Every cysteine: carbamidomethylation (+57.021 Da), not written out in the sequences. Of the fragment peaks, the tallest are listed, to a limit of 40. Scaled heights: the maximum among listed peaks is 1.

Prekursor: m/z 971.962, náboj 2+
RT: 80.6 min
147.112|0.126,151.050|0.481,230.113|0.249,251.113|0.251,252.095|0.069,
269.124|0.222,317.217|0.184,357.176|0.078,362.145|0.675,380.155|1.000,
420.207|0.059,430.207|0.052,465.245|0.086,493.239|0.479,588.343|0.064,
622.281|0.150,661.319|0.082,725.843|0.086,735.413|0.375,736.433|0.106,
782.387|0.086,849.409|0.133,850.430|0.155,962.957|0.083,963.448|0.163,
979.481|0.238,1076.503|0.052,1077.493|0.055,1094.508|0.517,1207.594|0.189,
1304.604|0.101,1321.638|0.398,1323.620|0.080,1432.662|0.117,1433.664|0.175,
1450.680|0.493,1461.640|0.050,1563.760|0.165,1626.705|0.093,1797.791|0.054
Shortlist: no reliable match

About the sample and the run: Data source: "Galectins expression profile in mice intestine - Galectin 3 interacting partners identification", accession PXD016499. Taxon: Mus musculus. Experimental condition: strain: C57BL/6; material: jejunum enterocytes. Protease: trypsin. The fragments were produced by HCD.